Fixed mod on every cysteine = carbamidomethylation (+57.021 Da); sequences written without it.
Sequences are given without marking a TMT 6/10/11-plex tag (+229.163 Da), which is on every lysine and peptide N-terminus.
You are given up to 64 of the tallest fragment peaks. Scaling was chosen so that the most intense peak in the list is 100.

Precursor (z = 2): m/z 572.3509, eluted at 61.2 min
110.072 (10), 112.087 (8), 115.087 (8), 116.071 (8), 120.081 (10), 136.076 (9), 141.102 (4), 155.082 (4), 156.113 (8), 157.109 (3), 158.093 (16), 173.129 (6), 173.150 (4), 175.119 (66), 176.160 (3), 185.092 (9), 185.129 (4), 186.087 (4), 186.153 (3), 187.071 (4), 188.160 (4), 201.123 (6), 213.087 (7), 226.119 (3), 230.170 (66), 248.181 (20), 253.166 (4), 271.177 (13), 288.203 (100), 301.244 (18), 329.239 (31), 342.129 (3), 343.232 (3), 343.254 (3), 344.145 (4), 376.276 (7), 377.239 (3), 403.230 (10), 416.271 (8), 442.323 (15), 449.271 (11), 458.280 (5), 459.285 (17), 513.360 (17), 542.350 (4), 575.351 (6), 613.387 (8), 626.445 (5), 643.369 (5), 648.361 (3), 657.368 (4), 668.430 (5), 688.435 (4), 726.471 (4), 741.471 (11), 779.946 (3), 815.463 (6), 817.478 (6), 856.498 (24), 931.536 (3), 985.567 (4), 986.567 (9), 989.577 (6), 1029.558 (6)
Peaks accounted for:
112.087 imm. R-17
157.109 y1-18
158.093 y1-17
175.119 y1
185.129 int. LA
230.170 intact tag
271.177 y2-17
288.203 y2
301.244 a1
329.239 b1
344.145 int. LDD
403.230 y3
442.323 b2
513.360 b3
626.445 b4
741.471 b5
815.463 y7
856.498 b6
Rank 1: VLALDDLR - 0.99
Mods: only the fixed ones
Explained intensity: 60%
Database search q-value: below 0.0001
From protein: Indole-3-glycerol phosphate synthase (trpC, Q8KPR4)
Location: 206-213
Neutral mass: 1142.687 Da

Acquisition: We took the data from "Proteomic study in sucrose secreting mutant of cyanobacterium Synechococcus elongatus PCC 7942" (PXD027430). Sample origin: Synechococcus elongatus PCC 7942 = FACHB-805. Sample details: strain: PCC 7942. The enzyme used for digestion was trypsin. The mass spectrometer was Q Exactive HF.